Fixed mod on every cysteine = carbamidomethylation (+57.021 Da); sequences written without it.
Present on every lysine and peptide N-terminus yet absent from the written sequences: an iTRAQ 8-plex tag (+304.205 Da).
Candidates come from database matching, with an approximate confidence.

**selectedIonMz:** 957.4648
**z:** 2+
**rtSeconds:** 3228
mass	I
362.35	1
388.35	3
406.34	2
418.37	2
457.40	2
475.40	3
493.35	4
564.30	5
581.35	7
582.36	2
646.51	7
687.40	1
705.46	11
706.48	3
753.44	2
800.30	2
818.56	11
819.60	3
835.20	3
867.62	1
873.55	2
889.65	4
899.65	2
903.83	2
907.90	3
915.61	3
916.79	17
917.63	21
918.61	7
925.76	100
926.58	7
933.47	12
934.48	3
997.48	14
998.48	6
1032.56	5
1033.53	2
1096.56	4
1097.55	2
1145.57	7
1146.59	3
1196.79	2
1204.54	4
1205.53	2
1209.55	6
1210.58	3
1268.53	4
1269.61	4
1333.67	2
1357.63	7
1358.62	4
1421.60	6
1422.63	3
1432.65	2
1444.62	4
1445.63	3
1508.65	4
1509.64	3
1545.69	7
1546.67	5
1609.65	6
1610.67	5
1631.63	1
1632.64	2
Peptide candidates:
1. TSPDLVPM[Oxidation]GDW[Dioxidation]TSR | 0.75
2. TSPDLVP[Oxidation]MGDW[Dioxidation]TSR | 0.10
The doubt is over which residue is modified.
Protein match: AP-2 complex subunit alpha-2 (Ap2a2, P18484)
Location: 178-191
Matched peaks, assuming the first: 406.34 (b1); 475.40 (b2-H2O); 493.35 (b2); 564.30 (y4-NH3); 581.35 (y4); 582.36 (y4 M+1); 687.40 (b4-H2O); 705.46 (b4); 706.48 (b4 M+1); 753.44 (y6); 818.56 (b5); 819.60 (b5 M+1); 889.65 (a6); 899.65 (b6-H2O); 917.63 (b6); 918.61 (b6 M+1); 997.48 (y8); 998.48 (y8 M+1); 1096.56 (y9); 1097.55 (y9 M+1); 1209.55 (y10); 1210.58 (y10 M+1); 1421.60 (y12); 1422.63 (y12 M+1); 1508.65 (y13); 1509.64 (y13 M+1)

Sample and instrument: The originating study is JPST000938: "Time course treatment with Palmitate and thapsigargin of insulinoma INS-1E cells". Source species: Rattus rattus. Sample details: material: INS-1E insulinoma cells; strain: INS-1E. Proteins were digested with trypsin. Run on LTQ Orbitrap Velos, fragmented with CID. The fragment scans are low resolution (about ±0.5 m/z).